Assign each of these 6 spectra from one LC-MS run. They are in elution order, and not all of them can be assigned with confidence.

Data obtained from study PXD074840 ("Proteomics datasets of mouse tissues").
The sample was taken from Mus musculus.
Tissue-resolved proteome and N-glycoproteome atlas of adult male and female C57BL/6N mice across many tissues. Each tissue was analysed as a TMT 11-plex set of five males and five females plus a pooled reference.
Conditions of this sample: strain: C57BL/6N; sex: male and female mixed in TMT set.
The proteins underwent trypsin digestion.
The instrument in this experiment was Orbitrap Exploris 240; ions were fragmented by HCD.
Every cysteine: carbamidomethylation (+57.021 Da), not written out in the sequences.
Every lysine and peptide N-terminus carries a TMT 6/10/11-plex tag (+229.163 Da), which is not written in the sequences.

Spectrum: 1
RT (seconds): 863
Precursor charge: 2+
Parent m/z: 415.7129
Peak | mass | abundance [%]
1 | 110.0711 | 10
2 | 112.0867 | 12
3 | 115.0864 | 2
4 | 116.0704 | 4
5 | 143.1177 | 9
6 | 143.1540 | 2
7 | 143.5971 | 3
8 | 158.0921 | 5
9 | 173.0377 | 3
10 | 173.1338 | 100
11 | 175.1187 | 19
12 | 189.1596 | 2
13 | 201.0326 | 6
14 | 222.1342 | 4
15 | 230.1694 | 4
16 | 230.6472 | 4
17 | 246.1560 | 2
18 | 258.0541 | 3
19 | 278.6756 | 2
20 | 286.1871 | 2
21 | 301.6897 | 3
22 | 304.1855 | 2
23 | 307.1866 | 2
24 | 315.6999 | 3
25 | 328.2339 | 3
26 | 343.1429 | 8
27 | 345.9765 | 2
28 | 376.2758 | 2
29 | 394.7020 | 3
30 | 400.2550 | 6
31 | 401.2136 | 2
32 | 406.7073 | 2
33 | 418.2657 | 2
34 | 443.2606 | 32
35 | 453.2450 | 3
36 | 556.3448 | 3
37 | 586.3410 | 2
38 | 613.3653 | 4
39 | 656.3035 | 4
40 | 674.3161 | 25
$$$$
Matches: no peptide assigned

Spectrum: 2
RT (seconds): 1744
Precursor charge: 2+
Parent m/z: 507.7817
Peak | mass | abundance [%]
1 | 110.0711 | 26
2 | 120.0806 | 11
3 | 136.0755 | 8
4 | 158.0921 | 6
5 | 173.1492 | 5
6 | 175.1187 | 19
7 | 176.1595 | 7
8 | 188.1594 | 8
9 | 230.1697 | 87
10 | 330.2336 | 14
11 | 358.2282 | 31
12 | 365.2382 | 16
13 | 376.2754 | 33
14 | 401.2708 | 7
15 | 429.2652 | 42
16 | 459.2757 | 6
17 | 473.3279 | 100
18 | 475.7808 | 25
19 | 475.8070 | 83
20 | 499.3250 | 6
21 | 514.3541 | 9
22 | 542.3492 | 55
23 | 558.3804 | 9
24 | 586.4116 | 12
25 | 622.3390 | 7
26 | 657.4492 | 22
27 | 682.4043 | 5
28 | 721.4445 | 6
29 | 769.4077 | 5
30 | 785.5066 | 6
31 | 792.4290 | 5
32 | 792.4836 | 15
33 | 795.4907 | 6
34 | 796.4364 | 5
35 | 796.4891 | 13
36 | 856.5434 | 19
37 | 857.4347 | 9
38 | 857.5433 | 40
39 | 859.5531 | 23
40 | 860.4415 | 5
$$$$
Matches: no reliable match

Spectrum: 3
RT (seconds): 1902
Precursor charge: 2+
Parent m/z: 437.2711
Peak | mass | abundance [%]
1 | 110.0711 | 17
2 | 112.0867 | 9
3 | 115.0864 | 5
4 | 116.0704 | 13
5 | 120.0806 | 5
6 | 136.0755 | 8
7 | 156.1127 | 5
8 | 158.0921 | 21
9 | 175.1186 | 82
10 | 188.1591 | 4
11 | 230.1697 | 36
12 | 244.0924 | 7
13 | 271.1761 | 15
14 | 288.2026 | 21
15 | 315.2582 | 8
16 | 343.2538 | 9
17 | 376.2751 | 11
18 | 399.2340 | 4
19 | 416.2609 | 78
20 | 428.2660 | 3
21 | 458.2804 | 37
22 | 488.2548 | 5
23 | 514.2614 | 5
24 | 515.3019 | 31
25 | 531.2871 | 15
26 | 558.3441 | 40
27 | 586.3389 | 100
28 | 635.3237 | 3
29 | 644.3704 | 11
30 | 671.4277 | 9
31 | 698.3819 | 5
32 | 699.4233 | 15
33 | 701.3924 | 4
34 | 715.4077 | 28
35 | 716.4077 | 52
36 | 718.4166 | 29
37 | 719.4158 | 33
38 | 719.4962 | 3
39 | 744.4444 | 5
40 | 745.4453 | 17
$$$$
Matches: unknown

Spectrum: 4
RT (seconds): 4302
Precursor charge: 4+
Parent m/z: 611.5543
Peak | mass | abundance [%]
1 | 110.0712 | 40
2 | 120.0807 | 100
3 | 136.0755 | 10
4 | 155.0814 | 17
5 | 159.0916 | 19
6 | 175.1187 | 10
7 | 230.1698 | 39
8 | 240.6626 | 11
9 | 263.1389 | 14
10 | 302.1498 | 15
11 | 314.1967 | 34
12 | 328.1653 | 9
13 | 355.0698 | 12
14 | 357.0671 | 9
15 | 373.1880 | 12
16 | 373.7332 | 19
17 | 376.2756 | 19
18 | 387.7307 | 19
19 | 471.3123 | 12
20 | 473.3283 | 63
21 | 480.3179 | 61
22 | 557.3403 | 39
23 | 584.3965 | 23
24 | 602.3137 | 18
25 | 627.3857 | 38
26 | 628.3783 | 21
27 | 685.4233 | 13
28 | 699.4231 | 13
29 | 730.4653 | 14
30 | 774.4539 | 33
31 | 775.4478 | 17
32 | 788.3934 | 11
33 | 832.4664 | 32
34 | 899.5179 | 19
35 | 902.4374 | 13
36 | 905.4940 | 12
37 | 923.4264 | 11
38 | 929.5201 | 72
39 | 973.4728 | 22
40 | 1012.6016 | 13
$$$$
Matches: unidentified

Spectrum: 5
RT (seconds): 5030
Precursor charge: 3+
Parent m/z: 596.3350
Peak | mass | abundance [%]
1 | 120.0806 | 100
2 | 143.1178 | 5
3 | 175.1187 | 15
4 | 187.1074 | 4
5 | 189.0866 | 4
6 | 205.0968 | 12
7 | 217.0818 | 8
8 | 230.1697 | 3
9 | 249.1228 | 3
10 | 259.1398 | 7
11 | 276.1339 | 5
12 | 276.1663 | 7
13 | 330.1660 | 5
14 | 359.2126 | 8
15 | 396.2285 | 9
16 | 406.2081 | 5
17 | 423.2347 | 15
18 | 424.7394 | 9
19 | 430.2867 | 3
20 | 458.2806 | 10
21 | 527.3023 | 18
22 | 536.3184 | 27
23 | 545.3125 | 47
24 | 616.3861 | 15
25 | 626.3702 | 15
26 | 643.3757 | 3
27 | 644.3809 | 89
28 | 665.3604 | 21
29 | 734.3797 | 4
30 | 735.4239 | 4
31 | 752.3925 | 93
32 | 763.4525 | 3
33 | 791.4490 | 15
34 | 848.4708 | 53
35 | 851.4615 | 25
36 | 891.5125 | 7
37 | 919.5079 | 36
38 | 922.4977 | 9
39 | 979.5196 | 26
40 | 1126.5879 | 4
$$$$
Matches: no confident match

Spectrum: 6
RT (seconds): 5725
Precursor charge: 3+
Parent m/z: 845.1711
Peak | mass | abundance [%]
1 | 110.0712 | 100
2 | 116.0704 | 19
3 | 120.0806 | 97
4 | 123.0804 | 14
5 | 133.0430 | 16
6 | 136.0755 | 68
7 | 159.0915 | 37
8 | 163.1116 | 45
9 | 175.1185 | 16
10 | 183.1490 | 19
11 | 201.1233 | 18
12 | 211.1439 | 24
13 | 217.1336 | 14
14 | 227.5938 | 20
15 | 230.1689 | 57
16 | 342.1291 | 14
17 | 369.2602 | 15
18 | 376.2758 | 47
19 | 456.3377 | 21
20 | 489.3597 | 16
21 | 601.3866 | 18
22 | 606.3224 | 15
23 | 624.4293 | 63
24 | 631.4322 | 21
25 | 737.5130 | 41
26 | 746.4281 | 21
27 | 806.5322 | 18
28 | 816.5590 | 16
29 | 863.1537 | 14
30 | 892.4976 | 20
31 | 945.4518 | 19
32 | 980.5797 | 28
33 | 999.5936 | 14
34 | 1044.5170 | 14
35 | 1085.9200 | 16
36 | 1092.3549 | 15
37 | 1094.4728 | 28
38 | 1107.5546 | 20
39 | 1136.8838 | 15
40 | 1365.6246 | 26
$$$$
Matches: unassigned